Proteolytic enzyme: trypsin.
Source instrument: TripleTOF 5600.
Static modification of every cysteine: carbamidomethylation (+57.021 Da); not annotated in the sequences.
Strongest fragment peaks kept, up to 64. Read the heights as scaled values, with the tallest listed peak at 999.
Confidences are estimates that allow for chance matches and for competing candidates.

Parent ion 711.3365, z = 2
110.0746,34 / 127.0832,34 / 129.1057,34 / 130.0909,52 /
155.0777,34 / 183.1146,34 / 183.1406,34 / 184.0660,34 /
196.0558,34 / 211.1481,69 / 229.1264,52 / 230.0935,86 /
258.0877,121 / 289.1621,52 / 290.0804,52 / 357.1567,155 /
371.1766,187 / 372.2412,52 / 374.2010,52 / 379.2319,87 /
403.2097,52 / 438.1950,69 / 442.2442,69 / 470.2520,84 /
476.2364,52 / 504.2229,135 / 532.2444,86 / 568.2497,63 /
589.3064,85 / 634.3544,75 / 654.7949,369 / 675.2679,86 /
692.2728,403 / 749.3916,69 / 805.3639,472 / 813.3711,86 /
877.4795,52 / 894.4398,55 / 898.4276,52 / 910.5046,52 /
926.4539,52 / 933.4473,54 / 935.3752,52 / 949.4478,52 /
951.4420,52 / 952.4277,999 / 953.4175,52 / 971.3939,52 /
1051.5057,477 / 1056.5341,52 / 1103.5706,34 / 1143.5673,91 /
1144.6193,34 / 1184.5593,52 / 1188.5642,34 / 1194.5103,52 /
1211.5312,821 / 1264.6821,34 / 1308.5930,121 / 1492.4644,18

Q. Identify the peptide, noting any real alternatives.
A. LPCVFICENNR, near certain, 99%

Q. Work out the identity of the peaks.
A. y2 +NR at 289.1621, y3 +N at 403.2097, y4 +E at 532.2444, y5 +C at 692.2728, y6 +I at 805.3639, y7 +F at 952.4277, y8 +V at 1051.5057, y9 +C at 1211.5312, y10 +P at 1308.5930, y10^2 at 654.7949, b2 +LP at 211.1481, b3 +C at 371.1766, b4 +V at 470.2520, y9-NH3 at 1194.5103, internal-CE at 290.0804